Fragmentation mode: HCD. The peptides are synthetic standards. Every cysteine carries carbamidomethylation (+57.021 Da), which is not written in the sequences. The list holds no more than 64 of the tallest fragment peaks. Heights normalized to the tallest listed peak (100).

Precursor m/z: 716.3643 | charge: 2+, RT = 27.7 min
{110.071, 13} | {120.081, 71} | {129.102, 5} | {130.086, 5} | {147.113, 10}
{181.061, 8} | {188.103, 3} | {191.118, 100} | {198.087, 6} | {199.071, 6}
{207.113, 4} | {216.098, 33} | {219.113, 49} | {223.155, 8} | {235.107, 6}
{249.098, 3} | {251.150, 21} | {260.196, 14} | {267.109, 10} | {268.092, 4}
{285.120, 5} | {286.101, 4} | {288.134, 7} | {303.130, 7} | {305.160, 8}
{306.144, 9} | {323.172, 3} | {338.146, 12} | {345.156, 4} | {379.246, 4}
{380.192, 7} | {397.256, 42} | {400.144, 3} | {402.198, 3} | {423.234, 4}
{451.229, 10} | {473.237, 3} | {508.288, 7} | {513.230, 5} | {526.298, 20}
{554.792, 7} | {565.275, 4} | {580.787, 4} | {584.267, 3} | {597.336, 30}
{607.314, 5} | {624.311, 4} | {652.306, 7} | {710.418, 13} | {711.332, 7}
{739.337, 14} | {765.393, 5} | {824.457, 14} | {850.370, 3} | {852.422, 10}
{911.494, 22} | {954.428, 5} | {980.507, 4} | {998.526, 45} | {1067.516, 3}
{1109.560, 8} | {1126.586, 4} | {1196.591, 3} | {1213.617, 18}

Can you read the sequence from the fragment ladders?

Precursor m/z 716.3643 at 2+ works out to 1430.714 Da neutral mass.

y fragments, read from the C-terminus, starting with one water and one proton (19.018):
y1 147.113: +128.095 = K
y2 260.196: +113.083 = L/I
y3 397.256: +137.060 = H
y4 526.298: +129.042 = E
y5 597.336: +71.038 = A
y6 710.418: +113.082 = L/I
y7 824.457: +114.039 = N
y8 911.494: +87.037 = S
y9 998.526: +87.032 = S
y10 1126.586: +128.060 = Q
y11 1213.617: +87.031 = S
How far from the last y ion to MH+? 218.10 = possibly A + F (order not shown)

We read the b series from the N-terminus, starting from a proton (1.007):
b2 219.113: +218.106 = possibly A + F (order not shown)
b3 306.144: +87.031 = S

So far the sequence reads [218.106 Da]SQSSNLAEHLK, with masses in place of the unread parts. L is written for L/I.

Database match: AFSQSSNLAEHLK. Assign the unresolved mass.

AF accounts for the 218.106 gap (calc. 218.106).
Total: 1430.715 Da calculated, 1430.714 Da from the precursor.

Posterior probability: 0.99
Labelled peaks:
ion	m/z
y1	147.113
y2	260.196
y3	397.256
y4	526.298
y5	597.336
y6	710.418
y7	824.457
y8	911.494
y9	998.526
y10	1126.586
y11	1213.617
y11^2	607.314
b2	219.113
b3	306.144
y1-H2O	129.102
y1-NH3	130.086
y3-H2O	379.246
y4-H2O	508.288
y9-H2O	980.507
y10-NH3	1109.560
y10-H2O^2	554.792
y11-NH3	1196.591
b3-H2O	288.134
a2	191.118
internal SQ-CO	188.103
internal SQ-H2O	198.087
internal FS-CO	207.113
internal SQ	216.098
internal HL-CO	223.155
internal FS	235.107
internal EH-H2O	249.098
internal HL	251.150
internal EH	267.109
internal SQS-H2O	285.120
internal SQS	303.130
internal AEH	338.146
internal EHL	380.192
internal SSNL	402.198
internal LAEH	451.229
imm. H	110.071
imm. F	120.081